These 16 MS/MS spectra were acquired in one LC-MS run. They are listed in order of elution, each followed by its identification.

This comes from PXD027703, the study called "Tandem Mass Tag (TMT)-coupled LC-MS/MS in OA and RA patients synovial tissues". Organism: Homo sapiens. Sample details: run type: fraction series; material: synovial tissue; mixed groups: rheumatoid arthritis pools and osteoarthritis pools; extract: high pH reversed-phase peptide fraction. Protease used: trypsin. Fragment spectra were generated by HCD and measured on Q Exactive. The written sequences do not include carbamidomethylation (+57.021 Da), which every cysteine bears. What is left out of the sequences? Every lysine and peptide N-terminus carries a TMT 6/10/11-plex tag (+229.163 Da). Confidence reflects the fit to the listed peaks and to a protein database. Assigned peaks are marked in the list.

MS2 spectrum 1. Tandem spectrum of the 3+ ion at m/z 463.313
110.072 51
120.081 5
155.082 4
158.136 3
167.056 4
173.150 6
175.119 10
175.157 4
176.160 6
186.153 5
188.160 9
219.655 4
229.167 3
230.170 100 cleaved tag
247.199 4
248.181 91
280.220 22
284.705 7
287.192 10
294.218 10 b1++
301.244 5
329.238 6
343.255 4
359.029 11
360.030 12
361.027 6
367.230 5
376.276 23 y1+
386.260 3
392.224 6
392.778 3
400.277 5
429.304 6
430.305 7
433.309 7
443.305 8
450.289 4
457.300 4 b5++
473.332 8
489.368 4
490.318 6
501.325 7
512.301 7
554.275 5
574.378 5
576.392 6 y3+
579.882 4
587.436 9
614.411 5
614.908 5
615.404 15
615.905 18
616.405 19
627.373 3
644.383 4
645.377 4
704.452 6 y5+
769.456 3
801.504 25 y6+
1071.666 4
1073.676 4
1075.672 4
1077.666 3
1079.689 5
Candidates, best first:
  KPGATVK (0.85)
  anything else (0.15)
Modifications: only the fixed ones
Matched intensity: 26%
Cleavages seen: 5 of 6
Order not fixed by the main ion series: G3-A4

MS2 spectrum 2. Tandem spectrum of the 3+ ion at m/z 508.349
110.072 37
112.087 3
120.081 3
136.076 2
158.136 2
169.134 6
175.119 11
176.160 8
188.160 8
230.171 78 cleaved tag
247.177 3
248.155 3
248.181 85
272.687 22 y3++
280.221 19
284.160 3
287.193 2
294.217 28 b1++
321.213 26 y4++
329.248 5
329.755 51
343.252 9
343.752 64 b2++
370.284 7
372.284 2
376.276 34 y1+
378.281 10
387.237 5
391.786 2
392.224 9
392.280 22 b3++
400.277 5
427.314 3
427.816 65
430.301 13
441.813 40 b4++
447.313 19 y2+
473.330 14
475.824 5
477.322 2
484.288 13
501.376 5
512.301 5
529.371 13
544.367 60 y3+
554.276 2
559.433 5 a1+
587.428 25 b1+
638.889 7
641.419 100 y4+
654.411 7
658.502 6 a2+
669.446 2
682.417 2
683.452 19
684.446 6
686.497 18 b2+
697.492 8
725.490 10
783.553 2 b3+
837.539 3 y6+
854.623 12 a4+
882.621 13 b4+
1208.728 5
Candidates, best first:
  KVPVPPAK (0.95)
Modifications: only the fixed ones
Matched intensity: 53%
Cleavages seen: 7 of 7
Order not fixed by the main ion series: none

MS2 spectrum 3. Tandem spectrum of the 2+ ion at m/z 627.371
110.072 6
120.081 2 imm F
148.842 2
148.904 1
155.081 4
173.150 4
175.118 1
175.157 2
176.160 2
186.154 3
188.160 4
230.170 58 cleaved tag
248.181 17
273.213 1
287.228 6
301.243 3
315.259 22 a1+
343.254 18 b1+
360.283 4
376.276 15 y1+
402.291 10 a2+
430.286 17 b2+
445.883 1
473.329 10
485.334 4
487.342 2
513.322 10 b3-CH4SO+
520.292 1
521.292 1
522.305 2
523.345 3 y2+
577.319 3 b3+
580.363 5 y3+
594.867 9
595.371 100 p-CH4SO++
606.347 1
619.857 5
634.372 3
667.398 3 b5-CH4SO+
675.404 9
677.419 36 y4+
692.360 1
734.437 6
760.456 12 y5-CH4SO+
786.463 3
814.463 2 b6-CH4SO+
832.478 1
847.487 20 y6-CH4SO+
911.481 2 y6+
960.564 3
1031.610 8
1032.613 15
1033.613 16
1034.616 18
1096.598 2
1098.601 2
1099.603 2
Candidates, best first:
  ISM(ox)PGFK (0.99)
Modifications: oxidation on M3
Matched intensity: 64%
Cleavages seen: 6 of 6
Order not fixed by the main ion series: none

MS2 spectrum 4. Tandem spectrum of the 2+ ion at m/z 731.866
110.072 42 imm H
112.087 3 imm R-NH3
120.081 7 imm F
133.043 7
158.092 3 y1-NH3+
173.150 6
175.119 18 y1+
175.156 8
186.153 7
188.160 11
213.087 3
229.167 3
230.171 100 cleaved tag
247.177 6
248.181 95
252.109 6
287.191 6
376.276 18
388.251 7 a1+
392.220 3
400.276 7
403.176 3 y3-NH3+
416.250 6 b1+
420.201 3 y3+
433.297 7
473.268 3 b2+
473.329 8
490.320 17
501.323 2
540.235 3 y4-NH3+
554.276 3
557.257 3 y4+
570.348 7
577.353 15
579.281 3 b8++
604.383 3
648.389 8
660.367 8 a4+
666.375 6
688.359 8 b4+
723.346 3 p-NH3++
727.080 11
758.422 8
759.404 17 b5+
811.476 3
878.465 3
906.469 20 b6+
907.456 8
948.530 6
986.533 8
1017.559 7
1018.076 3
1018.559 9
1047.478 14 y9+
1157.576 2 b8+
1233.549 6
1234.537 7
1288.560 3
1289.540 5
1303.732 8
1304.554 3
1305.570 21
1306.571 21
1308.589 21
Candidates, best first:
  WGSQAFHNMR (0.99)
Modifications: only the fixed ones
Matched intensity: 39%
Cleavages seen: 8 of 9
Order not fixed by the main ion series: S3-Q4

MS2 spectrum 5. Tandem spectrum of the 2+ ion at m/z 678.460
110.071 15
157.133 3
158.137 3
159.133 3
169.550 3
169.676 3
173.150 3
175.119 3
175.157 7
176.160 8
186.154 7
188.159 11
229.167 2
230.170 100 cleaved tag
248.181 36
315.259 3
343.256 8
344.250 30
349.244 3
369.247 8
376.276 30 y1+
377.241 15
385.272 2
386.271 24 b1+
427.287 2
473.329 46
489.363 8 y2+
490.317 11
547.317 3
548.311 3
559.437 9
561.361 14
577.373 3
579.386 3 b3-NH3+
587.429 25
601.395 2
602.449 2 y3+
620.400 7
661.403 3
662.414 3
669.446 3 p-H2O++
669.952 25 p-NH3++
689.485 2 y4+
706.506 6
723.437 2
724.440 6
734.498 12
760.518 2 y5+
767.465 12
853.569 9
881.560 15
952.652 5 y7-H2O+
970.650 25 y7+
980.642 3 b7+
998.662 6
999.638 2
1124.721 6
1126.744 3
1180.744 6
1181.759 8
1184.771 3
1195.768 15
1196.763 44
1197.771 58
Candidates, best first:
  RPLASIIK (0.99)
Modifications: only the fixed ones
Matched intensity: 31%
Cleavages seen: 6 of 7
Order not fixed by the main ion series: P2-L3

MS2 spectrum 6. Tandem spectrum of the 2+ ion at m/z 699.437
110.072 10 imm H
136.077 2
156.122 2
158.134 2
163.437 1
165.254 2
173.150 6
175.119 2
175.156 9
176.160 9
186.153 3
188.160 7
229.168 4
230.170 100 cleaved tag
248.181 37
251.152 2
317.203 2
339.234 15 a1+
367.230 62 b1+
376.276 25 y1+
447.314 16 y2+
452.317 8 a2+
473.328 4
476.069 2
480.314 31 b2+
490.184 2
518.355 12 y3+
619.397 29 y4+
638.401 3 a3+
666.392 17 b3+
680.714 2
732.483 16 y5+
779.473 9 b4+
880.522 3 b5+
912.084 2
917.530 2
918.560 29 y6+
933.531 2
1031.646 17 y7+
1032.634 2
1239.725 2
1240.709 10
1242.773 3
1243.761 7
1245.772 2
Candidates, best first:
  HIWITAAK (0.99)
Modifications: only the fixed ones
Matched intensity: 76%
Cleavages seen: 7 of 7
Order not fixed by the main ion series: none

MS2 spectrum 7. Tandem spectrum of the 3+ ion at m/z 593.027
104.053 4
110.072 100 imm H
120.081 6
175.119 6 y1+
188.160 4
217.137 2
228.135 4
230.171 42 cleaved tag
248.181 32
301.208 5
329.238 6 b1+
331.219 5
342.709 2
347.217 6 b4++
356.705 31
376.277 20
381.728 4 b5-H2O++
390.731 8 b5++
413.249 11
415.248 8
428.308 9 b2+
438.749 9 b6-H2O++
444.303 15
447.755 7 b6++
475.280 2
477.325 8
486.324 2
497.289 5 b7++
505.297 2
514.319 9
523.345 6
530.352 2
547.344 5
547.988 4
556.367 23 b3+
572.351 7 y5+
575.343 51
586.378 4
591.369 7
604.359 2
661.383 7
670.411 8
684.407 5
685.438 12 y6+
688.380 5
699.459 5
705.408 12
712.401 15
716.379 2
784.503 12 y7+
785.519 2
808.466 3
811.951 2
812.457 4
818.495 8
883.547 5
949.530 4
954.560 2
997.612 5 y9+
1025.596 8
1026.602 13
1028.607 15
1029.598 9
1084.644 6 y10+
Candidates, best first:
  VVQHSNVVINLIGR (0.99)
Modifications: only the fixed ones
Matched intensity: 41%
Cleavages seen: 10 of 13
Order not fixed by the main ion series: N10-G13
Further peaks fit a co-eluting peptide: TIMHLMINNTK (3+), giving y1+ 376.28, b2+ 444.30, y2+ 477.33, b3+ 575.34, y3+ 591.37, y4+ 705.41, b4+ 712.40, y5+ 818.50, y6+ 949.53

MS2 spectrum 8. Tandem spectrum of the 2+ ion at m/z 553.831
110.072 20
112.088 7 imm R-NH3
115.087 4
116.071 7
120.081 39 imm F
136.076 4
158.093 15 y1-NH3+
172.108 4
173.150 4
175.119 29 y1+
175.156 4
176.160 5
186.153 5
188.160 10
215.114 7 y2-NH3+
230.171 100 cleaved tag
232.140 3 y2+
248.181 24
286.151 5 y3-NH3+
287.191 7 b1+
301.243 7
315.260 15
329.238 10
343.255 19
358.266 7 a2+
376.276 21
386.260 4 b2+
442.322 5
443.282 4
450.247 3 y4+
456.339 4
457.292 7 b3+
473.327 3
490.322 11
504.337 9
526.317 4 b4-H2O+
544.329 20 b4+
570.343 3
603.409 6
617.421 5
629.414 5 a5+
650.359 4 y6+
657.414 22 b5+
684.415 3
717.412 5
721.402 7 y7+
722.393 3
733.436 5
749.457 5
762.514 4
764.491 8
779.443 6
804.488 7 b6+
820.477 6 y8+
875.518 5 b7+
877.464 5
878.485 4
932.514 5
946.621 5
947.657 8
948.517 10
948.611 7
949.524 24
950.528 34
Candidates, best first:
  GVASLFAGR (0.99)
Modifications: only the fixed ones
Matched intensity: 47%
Cleavages seen: 8 of 8
Order not fixed by the main ion series: none

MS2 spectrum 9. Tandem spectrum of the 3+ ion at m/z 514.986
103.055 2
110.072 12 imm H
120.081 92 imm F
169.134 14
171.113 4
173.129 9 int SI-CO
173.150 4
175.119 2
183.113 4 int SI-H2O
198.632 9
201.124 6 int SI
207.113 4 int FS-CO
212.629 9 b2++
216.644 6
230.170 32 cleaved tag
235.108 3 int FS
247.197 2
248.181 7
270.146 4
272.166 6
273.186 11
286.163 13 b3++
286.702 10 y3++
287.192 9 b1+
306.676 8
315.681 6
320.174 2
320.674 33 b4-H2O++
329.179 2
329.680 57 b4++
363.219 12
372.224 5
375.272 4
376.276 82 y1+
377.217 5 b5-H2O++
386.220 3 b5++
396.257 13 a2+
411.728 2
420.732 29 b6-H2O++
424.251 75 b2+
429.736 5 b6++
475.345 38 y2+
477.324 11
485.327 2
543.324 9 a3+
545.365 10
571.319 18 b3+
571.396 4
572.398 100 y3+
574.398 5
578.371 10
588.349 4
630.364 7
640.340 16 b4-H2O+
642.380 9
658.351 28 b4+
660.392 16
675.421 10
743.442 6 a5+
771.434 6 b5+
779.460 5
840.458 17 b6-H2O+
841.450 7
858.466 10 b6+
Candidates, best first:
  GHFSISIPVK (0.99)
Modifications: only the fixed ones
Matched intensity: 78%
Cleavages seen: 9 of 9
Order not fixed by the main ion series: none

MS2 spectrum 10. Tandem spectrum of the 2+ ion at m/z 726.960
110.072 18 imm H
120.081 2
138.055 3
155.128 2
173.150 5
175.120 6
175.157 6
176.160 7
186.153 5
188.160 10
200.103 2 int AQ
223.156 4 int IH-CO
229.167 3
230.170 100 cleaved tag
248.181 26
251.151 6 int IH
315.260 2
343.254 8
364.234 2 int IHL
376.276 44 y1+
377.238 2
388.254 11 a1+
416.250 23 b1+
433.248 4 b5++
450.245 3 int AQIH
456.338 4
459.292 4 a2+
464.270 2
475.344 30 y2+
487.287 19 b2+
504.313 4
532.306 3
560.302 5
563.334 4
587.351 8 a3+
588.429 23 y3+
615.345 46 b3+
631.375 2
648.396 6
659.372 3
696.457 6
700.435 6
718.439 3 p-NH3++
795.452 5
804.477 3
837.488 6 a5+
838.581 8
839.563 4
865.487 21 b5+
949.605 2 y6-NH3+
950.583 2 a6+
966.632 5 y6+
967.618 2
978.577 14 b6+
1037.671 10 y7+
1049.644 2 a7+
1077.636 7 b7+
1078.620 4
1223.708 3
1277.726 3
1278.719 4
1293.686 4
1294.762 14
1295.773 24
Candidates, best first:
  WAQIHLVK (0.99)
Modifications: only the fixed ones
Matched intensity: 67%
Cleavages seen: 6 of 7
Order not fixed by the main ion series: I4-H5

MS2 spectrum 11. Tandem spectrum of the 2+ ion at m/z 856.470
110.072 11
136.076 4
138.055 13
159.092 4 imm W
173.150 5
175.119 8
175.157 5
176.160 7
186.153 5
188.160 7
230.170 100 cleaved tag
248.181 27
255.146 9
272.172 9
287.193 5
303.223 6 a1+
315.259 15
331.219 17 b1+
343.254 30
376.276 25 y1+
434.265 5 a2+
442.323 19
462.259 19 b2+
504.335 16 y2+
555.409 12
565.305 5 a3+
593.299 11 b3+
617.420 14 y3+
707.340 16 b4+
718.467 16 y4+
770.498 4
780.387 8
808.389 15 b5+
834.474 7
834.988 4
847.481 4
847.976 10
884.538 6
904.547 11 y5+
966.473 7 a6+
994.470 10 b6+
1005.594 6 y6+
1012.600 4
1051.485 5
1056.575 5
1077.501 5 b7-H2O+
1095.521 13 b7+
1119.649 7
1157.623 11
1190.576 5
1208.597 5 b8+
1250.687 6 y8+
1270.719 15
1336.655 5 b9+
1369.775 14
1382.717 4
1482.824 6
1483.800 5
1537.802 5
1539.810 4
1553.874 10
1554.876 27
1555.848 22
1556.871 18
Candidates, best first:
  TMMNTWTLQK (0.99)
Modifications: only the fixed ones
Matched intensity: 46%
Cleavages seen: 9 of 9
Order not fixed by the main ion series: none

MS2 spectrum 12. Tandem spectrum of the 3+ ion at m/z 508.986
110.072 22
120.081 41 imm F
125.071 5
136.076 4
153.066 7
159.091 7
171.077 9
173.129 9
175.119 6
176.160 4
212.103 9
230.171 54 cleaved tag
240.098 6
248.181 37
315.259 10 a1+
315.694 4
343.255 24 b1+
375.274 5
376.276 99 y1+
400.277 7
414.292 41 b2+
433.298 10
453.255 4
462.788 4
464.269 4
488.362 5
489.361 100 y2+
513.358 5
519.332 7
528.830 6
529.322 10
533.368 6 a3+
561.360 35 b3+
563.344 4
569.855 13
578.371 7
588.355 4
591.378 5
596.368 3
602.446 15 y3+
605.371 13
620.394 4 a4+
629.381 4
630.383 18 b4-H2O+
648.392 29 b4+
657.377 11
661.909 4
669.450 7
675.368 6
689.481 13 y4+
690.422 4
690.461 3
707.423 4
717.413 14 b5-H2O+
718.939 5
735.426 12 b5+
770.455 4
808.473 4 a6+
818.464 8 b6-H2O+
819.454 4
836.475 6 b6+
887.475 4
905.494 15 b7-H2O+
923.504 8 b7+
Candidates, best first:
  IAFSSTSLLK (0.99)
Modifications: only the fixed ones
Matched intensity: 65%
Cleavages seen: 9 of 9
Order not fixed by the main ion series: none

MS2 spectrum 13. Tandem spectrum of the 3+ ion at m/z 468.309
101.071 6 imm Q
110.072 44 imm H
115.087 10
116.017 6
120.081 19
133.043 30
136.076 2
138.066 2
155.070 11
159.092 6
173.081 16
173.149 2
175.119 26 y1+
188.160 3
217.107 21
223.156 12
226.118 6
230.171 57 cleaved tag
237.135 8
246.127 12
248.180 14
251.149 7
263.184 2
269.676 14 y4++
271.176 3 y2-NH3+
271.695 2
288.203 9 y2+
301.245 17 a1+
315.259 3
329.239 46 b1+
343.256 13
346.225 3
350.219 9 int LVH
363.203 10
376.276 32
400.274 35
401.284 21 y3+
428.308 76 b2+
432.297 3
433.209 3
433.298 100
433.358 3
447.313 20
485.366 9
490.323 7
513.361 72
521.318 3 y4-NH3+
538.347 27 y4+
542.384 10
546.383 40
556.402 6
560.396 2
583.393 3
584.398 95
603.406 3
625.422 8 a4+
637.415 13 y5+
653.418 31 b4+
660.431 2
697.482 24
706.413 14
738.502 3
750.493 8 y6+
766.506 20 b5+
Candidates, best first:
  VVPQLVHILR (0.99)
Modifications: only the fixed ones
Matched intensity: 38%
Cleavages seen: 8 of 9
Order not fixed by the main ion series: P3-Q4

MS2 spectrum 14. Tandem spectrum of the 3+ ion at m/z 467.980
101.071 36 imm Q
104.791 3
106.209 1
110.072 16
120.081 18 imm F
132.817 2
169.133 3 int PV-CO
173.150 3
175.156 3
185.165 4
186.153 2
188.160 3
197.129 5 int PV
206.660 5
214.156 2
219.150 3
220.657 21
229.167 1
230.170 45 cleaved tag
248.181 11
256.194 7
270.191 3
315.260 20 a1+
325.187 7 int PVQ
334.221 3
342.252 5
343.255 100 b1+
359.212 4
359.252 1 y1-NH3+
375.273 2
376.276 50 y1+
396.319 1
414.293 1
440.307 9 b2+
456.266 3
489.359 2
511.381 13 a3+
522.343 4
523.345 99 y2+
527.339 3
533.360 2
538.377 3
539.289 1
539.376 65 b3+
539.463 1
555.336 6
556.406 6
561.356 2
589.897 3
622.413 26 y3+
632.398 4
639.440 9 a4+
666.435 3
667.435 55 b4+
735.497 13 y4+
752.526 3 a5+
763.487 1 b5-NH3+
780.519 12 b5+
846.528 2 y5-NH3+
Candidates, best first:
  IPVQLVFK (0.99)
Modifications: only the fixed ones
Matched intensity: 80%
Cleavages seen: 7 of 7
Order not fixed by the main ion series: none

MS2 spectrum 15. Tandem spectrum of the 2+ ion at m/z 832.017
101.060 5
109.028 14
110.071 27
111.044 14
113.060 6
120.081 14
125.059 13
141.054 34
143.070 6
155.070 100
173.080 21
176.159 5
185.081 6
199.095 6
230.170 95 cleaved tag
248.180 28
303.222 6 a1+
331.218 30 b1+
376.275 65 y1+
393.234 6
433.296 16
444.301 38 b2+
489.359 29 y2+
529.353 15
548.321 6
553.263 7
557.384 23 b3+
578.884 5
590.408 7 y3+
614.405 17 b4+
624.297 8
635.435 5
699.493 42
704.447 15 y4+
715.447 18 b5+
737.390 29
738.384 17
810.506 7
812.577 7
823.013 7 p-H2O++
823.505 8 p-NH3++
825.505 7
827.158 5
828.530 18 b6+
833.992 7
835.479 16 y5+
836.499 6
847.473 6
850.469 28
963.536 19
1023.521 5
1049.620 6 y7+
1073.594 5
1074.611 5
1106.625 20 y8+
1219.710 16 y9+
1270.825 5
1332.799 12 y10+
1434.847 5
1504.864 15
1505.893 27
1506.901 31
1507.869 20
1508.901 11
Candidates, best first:
  TILGTIMNTIK (0.99)
Modifications: only the fixed ones
Matched intensity: 40%
Cleavages seen: 10 of 10
Order not fixed by the main ion series: none

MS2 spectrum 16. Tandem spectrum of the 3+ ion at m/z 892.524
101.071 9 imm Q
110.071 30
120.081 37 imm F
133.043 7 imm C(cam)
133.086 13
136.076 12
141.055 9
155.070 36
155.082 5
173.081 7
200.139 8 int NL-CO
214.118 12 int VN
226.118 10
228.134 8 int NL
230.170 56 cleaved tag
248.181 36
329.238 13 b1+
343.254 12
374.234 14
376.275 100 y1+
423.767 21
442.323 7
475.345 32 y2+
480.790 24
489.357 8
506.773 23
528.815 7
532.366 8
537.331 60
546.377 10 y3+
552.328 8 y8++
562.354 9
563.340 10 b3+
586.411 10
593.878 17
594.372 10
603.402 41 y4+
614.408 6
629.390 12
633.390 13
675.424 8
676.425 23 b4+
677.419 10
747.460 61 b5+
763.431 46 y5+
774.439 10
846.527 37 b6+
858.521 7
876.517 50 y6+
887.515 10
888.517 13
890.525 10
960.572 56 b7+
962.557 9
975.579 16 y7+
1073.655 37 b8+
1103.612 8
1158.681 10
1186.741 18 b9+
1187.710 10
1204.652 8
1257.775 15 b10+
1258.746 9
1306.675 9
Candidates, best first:
  VFSLAVNLIAIDSQVLCGAVK (0.99)
Modifications: only the fixed ones
Matched intensity: 56%
Cleavages seen: 17 of 20
Order not fixed by the main ion series: F2-S3, I11-S13